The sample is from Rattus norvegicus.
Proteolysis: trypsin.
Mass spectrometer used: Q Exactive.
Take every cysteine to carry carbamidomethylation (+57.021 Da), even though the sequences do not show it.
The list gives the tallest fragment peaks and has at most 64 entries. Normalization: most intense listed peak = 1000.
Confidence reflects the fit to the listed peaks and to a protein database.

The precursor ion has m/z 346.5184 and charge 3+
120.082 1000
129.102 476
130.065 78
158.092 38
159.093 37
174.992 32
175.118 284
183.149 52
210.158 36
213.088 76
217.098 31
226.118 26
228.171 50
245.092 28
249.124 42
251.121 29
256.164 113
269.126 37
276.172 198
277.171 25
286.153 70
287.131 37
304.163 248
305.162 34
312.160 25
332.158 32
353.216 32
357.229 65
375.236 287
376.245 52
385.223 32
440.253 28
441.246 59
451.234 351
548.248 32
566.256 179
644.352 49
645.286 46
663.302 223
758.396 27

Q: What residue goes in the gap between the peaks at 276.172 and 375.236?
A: A gap of 99.064 fits valine (V), residue mass 99.068.

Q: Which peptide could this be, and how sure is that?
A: {"FKVPDFER": "confident"}

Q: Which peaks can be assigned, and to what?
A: 120.08: immonium F | 158.09: y1-NH3 | 175.12: y1 | 213.09: PD internal | 226.12: y3^2 | 228.17: KV internal | 276.17: b2 | 286.15: y2-H2O | 287.13: y2-NH3 | 304.16: y2 | 332.16: y5^2 | 357.23: b3-H2O | 375.24: b3 | 451.23: y3 | 548.25: y4-H2O | 566.26: y4 | 663.30: y5

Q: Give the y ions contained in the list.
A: y1, y2, y3, y4 and y5.

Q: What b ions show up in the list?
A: b2 and b3.